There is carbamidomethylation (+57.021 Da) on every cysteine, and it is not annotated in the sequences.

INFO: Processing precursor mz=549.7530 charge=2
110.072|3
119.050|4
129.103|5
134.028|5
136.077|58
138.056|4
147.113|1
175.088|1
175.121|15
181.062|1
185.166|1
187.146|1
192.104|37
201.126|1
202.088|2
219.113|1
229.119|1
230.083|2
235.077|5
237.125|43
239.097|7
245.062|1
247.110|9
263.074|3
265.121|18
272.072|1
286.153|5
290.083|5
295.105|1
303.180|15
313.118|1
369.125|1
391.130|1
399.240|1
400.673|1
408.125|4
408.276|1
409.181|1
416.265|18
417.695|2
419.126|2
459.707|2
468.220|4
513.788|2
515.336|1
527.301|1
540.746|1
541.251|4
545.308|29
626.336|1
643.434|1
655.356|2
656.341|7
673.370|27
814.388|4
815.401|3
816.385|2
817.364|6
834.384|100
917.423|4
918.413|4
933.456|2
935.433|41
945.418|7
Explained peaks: 175.12 y1 +R, 303.18 y2 +Q, 416.27 y3 +L, 545.31 y4 +E, 834.38 y6 +CQ(deam), 417.70 y6(2+), 935.43 y7 +T, 468.22 y7(2+), 265.12 b2 +YT, 286.15 y2-NH3, 399.24 y3-NH3, 527.30 y4-H2O, 656.34 y5-H2O, 817.36 y6-NH3, 409.18 y6-NH3(2+), 917.42 y7-H2O, 918.41 y7-NH3, 459.71 y7-NH3(2+), 247.11 b2-H2O, 237.13 a2, 540.75 precursor-H2O(2+), 290.08 internal-CQ(deam), 391.13 internal-TCQ(deam), 419.13 internal-CQ(deam)E, 136.08 imm. Y
ID: YTCQ(deam)ELQR (prob. 99%)
Mass error: +9.4 ppm
Explained intensity: 71%
Taxon: Homo sapiens

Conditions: Source organism: Homo sapiens. Proteolysis: trypsin. Fragmentation was done with HCD.